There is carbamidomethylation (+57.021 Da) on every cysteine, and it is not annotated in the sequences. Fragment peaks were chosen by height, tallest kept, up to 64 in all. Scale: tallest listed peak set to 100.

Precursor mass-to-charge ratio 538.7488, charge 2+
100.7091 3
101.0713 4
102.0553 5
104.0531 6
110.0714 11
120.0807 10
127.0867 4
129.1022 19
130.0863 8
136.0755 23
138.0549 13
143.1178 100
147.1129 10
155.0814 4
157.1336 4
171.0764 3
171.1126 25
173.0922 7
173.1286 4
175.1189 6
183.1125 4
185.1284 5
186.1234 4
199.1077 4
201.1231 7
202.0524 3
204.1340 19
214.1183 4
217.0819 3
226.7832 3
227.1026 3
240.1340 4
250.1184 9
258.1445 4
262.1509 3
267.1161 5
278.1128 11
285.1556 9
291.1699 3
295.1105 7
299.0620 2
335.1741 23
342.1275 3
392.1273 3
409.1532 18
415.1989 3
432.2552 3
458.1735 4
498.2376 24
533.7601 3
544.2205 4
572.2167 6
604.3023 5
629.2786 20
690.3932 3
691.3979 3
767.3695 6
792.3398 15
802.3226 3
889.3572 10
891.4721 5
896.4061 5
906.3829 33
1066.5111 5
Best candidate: AVNYMYMGK
Match probability: 0.99
Precursor error: -0.0 ppm
Explained intensity: 70%
Bond coverage: 7 of 8
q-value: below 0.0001
From protein: Prostaglandin reductase 3 (PTGR3, Q8N4Q0)
Protein positions: 352-360
Organism: Homo sapiens
Fragment matches: 104.05 (immonium M), 129.10 (y1-H2O), 130.09 (y1-NH3), 136.08 (immonium Y), 143.12 (a2), 147.11 (y1), 171.11 (b2), 186.12 (y2-H2O), 204.13 (y2), 214.12 (VN internal), 250.12 (NY-CO internal), 267.12 (YM-CO internal), 278.11 (NY internal), 285.16 (b3), 295.11 (YM internal), 335.17 (y3), 409.15 (NYM internal), 458.17 (YMY internal), 498.24 (y4), 572.22 (NYMY internal), 629.28 (y5), 792.34 (y6), 889.36 (y7-NH3), 906.38 (y7)

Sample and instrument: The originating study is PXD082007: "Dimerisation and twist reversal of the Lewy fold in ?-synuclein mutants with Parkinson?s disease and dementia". Species sampled: Homo sapiens. Recorded for this sample: material: brain; extract: sarkosyl-insoluble fraction; clinical group: Parkinson's disease; method: label-free LC-MS/MS, Q Exactive Plus. Digestion was done with trypsin. The peptide ions were fragmented by HCD.